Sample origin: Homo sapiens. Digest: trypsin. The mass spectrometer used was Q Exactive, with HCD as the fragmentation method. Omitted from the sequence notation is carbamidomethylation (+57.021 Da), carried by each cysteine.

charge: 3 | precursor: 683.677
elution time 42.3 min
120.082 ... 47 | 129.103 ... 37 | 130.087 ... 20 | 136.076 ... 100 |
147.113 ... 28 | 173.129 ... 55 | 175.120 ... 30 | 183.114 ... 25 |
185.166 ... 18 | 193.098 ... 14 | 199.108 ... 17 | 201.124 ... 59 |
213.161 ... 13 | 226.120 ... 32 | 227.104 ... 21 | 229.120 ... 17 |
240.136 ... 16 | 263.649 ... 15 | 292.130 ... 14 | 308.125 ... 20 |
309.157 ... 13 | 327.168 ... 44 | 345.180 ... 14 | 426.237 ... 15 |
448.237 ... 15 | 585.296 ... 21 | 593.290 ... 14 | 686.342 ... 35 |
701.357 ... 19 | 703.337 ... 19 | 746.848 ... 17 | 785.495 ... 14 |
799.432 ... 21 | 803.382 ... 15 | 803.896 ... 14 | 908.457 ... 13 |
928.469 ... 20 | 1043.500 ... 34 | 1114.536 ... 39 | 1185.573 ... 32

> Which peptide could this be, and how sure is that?
GSVTVLSGYAADEITHCIR
How sure: 0.99

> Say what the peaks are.
136.076 = Imm-Y, 173.129 = internal VT-CO, 175.120 = y1, 183.114 = internal VT-H2O, 185.166 = internal VL-CO, 201.124 = internal VT, 213.161 = internal VL, 226.120 = b3-H2O, 292.130 = internal GYA, 308.125 = internal SGY, 327.168 = b4-H2O, 345.180 = b4, 426.237 = b5-H2O, 448.237 = y3, 585.296 = y4, 593.290 = y10 2+, 686.342 = y5, 703.337 = y12 2+, 746.848 = y13 2+, 799.432 = y6, 803.382 = y14 2+, 928.469 = y7, 1043.500 = y8, 1114.536 = y9, 1185.573 = y10

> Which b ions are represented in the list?
b4.

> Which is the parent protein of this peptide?
RNA demethylase ALKBH5 (ALKBH5, Q6P6C2), residues 251 to 269.

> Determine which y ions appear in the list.
y1, y3, y4, y5, y6, y7, y8, y9, y10, y12, y13 and y14.

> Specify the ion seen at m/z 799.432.
m/z 799.432 corresponds to y6, i.e. the last 6 residues (ITHCIR), charge 1+.